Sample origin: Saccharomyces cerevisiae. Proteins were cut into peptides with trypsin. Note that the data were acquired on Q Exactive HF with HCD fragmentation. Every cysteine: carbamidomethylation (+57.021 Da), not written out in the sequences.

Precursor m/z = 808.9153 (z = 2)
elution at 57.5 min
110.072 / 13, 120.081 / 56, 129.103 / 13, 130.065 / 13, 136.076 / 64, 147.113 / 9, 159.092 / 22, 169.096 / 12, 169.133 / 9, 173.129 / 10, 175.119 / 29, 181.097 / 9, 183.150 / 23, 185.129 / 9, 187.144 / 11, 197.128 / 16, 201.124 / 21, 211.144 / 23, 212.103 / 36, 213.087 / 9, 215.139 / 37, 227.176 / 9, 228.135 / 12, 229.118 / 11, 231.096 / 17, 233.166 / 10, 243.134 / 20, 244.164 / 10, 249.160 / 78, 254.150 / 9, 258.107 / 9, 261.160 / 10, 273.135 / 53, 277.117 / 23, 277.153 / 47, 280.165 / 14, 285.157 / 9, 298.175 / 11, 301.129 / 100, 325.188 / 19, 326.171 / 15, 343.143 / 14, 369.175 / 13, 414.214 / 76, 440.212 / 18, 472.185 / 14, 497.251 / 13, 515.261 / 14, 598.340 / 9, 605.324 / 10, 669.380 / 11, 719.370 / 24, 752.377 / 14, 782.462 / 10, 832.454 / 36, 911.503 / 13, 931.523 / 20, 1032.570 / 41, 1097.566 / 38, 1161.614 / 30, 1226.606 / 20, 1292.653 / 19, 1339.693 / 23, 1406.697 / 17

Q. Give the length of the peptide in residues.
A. Peptide length = 14 residues.

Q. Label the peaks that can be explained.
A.
| m/z | ion |
|---|---|
| 175.119 | y1 +R |
| 605.324 | y5 |
| 719.370 | y6 +N |
| 832.454 | y7 +L |
| 931.523 | y8 +V |
| 1032.570 | y9 +T |
| 1161.614 | y10 +E |
| 1292.653 | y11 +M |
| 1406.697 | y12 +N |
| 752.377 | y13++ +P |
| 211.144 | b2 +LP |
| 325.188 | b3 +N |
| 183.150 | a2 |
| 343.143 | internal-PNM |
| 472.185 | internal-PNME |

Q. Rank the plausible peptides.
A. LPNMETVLNSLTER
Confidence: confident
Not ruled out: -

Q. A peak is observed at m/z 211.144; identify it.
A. The ion b2 accounts for m/z 211.144: the first 2 residues (LP), charge 1+.